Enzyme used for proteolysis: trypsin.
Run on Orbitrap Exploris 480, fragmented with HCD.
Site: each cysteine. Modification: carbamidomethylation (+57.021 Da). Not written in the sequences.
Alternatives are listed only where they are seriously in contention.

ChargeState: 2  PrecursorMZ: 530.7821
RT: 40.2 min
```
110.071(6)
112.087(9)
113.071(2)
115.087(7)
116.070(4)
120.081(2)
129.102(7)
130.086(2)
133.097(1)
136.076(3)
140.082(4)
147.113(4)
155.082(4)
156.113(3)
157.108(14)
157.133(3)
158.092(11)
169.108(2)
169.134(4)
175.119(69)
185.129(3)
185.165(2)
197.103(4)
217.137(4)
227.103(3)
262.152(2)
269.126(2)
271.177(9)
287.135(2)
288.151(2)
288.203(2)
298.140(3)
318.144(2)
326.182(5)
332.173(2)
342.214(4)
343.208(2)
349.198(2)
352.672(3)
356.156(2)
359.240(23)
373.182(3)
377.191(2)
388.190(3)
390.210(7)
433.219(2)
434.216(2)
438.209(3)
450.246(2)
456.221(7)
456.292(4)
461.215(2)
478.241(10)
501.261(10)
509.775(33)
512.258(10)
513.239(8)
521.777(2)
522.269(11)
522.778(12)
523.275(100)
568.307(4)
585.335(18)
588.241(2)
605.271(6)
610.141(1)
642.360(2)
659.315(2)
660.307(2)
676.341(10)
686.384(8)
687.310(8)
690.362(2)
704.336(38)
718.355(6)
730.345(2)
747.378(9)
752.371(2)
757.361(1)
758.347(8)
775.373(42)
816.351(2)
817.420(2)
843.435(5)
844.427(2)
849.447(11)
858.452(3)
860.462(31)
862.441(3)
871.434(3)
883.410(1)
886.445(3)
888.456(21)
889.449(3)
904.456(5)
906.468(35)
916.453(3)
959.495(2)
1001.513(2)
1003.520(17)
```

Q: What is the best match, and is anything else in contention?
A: RSMTELPAR [99%]

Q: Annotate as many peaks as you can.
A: immonium R-NH3 = 112.087; y1-H2O = 157.108; y1-NH3 = 158.092; y1 = 175.119; y3-NH3 = 326.182; y3 = 343.208; y4 = 456.292; prec-H2O^2+ = 521.777; prec-NH3^2+ = 522.269; y5-NH3 = 568.307; y5 = 585.335; b5-NH3 = 588.241; b5 = 605.271; y6 = 686.384; a6 = 690.362; b6 = 718.355; y7 = 817.420; a8 = 858.452; b8 = 886.445; y8 = 904.456